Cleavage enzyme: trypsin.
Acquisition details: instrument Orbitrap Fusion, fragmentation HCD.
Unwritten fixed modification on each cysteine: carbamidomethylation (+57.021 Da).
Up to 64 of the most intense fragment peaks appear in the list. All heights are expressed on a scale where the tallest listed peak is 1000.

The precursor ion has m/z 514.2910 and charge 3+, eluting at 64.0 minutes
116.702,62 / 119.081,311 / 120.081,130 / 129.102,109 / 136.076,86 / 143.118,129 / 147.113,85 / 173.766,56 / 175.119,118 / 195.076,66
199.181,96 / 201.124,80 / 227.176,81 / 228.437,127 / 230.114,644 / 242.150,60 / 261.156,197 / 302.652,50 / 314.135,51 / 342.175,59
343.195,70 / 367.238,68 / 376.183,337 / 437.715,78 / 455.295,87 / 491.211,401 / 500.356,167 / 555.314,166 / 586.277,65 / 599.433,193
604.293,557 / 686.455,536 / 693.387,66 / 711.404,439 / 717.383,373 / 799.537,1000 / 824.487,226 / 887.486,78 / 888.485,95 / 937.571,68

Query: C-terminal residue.
K = lysine.

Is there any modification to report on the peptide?
Yes. Mods: deamidation on N12.

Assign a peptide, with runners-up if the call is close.
KSEPLVGIILDN[Deamidated]GGK
Match confidence: 99%

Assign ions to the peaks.
147.11 = y1, 261.16 = y3, 376.18 = y4, 491.21 = y5, 604.29 = y6, 302.65 = y6++, 717.38 = y7, 887.49 = y9, 555.31 = b5, 711.40 = b7, 824.49 = b8, 937.57 = b9, 129.10 = y1-H2O, 586.28 = y6-H2O, 693.39 = b7-H2O, 199.18 = internal II-CO, 227.18 = internal II, 314.14 = internal SEP

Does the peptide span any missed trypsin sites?
1 in total, after K1.

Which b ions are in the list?
b5, b7, b8 and b9.